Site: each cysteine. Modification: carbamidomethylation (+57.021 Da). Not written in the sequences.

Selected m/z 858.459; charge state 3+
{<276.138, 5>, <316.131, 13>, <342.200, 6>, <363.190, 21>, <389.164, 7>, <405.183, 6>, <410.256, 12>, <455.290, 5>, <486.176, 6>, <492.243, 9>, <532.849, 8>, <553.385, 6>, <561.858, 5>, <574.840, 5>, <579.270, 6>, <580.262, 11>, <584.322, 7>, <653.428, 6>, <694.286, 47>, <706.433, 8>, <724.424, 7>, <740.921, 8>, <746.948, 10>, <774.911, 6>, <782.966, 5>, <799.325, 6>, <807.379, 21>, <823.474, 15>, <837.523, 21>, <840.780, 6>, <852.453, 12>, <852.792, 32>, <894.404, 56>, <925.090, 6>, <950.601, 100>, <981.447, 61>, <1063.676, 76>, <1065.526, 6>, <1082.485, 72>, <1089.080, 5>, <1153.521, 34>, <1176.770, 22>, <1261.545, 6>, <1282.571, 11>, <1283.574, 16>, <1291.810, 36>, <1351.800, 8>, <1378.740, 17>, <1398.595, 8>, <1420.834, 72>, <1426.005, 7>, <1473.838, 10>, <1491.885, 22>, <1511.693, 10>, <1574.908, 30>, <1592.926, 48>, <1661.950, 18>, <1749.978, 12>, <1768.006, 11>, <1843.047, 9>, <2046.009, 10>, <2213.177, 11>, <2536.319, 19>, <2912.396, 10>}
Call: ALLKNPSILILDEATSSLDSESEK
Estimated probability: 99%
Elemental formula: C111H189N27O42
Monoisotopic mass: 2572.3483 Da
Matched intensity: 76%
Cleavages seen: 14 of 23
Neutral mass: 2572.355 Da
Identified fragments:
- 363.19: y3+
- 579.27: y5+
- 694.29: y6+
- 807.38: y7+
- 894.40: y8+
- 981.45: y9+
- 1082.49: y10+
- 1153.52: y11+
- 1282.57: y12+
- 724.42: b7+
- 837.52: b8+
- 950.60: b9+
- 1063.68: b10+
- 1176.77: b11+
- 1291.81: b12+
- 1420.83: b13+
- 1491.89: b14+
- 1592.93: b15+
- 1065.53: y20-H2O++
- 706.43: b7-H2O+
- 410.26: b8-H2O++
- 1574.91: b15-H2O+
- 1661.95: b16-H2O+
- 1749.98: b17-NH3+
- 852.45: parent-H2O+++
- 852.79: parent-NH3+++
- 342.20: internal ILD
- 389.16: internal EATS
- 455.29: internal LILD
- 1283.57: y12+ isotope

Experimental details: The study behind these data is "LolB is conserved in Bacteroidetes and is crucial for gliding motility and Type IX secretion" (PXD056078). Organism(s): Flavobacterium johnsoniae. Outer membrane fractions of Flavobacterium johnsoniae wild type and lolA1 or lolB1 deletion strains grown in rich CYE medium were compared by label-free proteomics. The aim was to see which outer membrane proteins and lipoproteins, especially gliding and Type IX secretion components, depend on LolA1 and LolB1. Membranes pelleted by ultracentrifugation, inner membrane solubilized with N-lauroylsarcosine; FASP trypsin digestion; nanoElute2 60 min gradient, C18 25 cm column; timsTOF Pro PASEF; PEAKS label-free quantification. The digest was prepared with trypsin. Instrument: timsTOF Pro.